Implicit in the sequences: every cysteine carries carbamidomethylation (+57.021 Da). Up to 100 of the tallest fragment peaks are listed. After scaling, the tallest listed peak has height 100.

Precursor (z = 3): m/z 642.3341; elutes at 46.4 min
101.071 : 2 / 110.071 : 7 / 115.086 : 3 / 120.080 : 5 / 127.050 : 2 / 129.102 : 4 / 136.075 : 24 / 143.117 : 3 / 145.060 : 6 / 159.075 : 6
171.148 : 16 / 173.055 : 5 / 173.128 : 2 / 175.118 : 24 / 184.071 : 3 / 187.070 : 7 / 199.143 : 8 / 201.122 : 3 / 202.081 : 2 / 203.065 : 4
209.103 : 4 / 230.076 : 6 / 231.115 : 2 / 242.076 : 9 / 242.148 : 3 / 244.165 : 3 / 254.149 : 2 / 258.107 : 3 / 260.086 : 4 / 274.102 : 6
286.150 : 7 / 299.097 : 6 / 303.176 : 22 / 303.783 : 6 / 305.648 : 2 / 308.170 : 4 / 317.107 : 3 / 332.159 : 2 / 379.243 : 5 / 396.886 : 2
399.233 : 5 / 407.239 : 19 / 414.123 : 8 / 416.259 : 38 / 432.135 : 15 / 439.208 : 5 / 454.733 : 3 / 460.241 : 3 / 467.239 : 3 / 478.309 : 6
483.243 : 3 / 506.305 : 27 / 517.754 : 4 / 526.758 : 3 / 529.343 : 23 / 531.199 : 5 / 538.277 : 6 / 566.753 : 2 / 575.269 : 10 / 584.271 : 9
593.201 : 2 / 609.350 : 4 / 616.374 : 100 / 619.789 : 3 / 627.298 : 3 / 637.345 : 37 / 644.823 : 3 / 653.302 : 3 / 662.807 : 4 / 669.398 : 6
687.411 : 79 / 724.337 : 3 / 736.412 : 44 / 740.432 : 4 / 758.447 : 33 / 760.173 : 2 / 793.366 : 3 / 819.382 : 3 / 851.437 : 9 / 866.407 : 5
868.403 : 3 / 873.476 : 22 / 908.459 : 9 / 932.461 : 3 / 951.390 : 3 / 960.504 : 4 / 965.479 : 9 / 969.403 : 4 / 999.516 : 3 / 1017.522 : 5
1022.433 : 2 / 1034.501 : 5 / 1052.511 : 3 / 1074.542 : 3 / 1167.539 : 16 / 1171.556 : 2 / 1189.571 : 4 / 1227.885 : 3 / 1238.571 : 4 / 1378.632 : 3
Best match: VVAHVMVN(deam)GGSDAASLLQR 0.99
Modified residues: deamidation on N8
Elemental formula: C81H137N25O27S
Calculated monoisotopic mass: 1923.9836 Da
Mass error: -1.6 ppm
Bond coverage: 16 of 18
Precursor neutral mass: 1923.980 Da
What each peak is:
- 101.071: imm. Q
- 110.071: imm. H
- 127.050: GS-H2O internal
- 145.060: GS internal
- 159.075: AS internal
- 171.148: a2
- 173.055: N(deam)G internal
- 173.128: SL-CO internal
- 175.118: y1
- 184.071: GGS-H2O internal
- 187.070: DA internal
- 199.143: b2
- 201.122: SL internal
- 202.081: GGS internal
- 203.065: SD internal
- 209.103: AH internal
- 230.076: N(deam)GG internal
- 231.115: VM internal
- 242.076: GSD-H2O internal
- 242.148: LQ internal
- 258.107: DAA internal
- 260.086: GSD internal
- 274.102: SDA internal
- 286.150: y2-NH3
- 303.176: y2
- 308.170: VAH internal
- 317.107: N(deam)GGS internal
- 379.243: a4
- 399.233: y3-NH3
- 407.239: b4
- 416.259: y3
- 439.208: AHVM internal
- 454.733: b9++
- 467.239: HVMV internal
- 478.309: a5
- 483.243: b10++
- 506.305: b5
- 517.754: b11-H2O++
- 526.758: b11++
- 529.343: y4
- 575.269: b12-H2O++
- 584.271: b12++
- 609.350: a6
- 616.374: y5
- 619.789: b13++
- 637.345: b6
- 644.823: y13++
- 669.398: y6-H2O
- 687.411: y6
- 736.412: b7
- 740.432: y7-H2O
- 758.447: y7
- 851.437: b8
- 873.476: y8
- 908.459: b9
- 960.504: y9
- 965.479: b10
- 999.516: y10-H2O
- 1017.522: y10
- 1034.501: b11-H2O
- 1052.511: b11
- 1074.542: y11
- 1167.539: b12
- 1171.556: y12-H2O
- 1189.571: y12
- 1238.571: b13
- 1378.632: b15-H2O

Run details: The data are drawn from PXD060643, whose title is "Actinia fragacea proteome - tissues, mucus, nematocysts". The sample is from Actinia fragacea. Conditions of this sample: extract: SDT buffer protein extract, trypsin digest. Protein digestion was performed with trypsin. MS/MS on Q Exactive HF, fragmentation by HCD.